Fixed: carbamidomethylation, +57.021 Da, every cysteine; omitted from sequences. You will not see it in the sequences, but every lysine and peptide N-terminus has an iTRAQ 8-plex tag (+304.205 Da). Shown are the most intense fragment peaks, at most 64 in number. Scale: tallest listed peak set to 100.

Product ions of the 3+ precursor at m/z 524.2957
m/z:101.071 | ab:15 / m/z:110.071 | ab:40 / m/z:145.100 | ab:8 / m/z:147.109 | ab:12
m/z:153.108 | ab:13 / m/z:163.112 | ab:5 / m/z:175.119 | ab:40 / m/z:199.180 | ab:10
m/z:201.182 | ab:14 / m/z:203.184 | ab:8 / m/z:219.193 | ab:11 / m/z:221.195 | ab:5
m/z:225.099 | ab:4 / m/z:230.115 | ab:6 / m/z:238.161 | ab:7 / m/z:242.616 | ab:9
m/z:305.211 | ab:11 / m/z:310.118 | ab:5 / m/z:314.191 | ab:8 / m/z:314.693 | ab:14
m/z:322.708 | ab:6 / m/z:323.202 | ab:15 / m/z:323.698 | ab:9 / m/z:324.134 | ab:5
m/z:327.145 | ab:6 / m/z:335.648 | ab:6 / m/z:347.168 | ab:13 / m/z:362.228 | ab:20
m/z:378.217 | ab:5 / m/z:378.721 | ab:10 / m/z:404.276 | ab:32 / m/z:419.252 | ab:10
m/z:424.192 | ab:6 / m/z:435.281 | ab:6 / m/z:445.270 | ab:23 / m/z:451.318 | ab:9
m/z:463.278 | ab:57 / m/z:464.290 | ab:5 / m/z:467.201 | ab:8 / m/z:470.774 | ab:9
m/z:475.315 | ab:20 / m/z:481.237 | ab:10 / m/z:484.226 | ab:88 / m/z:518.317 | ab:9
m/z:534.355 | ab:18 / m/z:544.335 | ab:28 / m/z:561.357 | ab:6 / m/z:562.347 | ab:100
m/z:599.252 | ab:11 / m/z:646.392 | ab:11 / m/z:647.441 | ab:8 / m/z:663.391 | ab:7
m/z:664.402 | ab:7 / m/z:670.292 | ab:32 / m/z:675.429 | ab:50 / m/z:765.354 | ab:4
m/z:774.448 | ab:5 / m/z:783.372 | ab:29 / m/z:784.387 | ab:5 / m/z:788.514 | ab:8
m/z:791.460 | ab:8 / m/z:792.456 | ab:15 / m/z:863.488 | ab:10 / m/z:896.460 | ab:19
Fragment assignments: y1 175.119 | y3 347.168 | y4 484.226 | y4 2+ 242.616 | y5 599.252 | y6 670.292 | y6 2+ 335.648 | y7 783.372 | y8 896.460 | b1 362.228 | b2 463.278 | b3 562.347 | b4 675.429 | b5 788.514 | y4-NH3 467.201 | y7-H2O 765.354 | b2-H2O 445.270 | b3-H2O 544.335 | a2 435.281 | a3 534.355 | a4 647.441 | immonium H 110.071 | tag ion 305.211
Peptide: GTVIIIAN[Deamidated]HGDR
Assignment confidence: 99%
Other contenders: none
Formula: C61[13C]7H115N20[15N]O21; Theoretical neutral mass: 1569.8782 Da; Precursor error: -8.2 ppm; Bonds covered: 10 of 11; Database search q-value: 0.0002; Protein's organism: Capra hircus; Residues whose order the peaks leave open: G10-D11

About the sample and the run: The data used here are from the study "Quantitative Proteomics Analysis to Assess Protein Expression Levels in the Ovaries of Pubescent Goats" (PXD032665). Biological source: Capra hircus. Digestion: trypsin. The peptides were measured on Q Exactive HF.